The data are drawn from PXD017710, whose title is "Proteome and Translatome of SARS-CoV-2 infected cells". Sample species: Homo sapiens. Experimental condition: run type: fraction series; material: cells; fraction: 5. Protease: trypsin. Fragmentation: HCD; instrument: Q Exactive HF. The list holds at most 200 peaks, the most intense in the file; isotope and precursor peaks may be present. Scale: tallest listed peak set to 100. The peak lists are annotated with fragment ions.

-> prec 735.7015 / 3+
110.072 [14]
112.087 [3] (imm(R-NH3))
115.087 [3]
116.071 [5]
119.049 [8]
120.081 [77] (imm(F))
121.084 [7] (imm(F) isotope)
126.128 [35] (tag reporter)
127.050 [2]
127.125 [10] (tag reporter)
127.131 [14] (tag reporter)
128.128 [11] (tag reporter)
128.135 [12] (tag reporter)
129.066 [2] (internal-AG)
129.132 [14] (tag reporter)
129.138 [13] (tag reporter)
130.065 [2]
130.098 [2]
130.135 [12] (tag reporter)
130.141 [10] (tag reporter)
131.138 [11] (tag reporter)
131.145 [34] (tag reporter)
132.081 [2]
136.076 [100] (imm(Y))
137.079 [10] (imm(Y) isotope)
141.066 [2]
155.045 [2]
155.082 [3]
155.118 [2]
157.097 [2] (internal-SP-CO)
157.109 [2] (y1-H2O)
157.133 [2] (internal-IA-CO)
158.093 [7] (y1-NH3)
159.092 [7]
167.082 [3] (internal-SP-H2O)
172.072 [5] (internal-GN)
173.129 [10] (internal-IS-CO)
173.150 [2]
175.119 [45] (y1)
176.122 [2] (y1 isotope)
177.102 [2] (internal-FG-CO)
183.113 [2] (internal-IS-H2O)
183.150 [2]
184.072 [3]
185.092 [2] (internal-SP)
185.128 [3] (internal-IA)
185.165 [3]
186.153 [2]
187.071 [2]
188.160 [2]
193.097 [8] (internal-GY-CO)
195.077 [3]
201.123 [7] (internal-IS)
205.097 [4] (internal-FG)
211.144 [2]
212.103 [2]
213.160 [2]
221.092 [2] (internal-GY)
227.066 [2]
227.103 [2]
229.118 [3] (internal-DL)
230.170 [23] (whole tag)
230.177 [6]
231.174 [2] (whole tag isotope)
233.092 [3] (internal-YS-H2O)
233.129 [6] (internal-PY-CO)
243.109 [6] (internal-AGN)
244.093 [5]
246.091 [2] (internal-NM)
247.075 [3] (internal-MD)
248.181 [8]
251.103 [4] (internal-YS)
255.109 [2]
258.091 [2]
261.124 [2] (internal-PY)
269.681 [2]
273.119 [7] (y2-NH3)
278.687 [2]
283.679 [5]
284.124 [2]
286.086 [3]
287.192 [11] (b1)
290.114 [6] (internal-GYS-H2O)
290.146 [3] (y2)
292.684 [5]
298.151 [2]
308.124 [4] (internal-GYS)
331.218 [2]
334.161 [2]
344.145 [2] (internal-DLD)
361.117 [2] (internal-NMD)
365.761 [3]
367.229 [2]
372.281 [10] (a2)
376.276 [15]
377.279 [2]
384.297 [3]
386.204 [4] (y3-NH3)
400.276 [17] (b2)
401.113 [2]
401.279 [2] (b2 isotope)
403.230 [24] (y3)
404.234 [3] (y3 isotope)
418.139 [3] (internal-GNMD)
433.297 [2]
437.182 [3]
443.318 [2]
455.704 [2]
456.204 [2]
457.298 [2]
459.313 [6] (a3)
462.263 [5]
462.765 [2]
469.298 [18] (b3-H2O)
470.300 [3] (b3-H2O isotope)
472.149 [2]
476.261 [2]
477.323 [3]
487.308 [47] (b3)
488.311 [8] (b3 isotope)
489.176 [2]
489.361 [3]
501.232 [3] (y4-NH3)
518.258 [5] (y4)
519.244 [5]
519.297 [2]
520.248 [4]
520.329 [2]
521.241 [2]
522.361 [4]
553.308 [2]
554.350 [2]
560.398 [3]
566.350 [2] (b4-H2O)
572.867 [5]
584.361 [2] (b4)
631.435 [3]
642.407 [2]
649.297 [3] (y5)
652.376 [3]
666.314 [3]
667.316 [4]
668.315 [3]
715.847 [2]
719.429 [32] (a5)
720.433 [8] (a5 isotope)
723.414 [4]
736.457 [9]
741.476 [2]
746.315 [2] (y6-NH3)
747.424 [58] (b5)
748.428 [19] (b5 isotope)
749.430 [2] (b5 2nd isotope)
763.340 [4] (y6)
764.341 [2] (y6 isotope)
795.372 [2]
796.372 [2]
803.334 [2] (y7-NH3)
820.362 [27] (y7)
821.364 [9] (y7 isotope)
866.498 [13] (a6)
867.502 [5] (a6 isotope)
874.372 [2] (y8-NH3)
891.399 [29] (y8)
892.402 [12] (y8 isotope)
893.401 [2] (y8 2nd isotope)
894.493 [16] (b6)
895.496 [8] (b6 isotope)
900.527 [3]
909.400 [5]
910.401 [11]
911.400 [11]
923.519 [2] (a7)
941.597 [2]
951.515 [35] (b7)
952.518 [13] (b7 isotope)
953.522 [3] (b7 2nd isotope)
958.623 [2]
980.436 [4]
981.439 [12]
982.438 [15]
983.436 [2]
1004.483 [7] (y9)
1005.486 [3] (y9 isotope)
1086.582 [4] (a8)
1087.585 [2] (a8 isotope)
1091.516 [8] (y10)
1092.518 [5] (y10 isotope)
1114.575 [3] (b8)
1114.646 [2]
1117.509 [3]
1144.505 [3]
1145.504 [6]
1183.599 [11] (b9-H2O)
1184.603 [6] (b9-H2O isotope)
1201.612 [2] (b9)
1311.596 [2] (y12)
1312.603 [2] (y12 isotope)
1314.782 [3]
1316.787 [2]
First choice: [TMT6plex]-GISPYFGYSIAGNMDLDR - 99%
Error: +2.3 ppm
Share of listed intensity explained: 76%
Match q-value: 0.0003
Precursor neutral mass: 2204.083 Da
Order taken from the database: none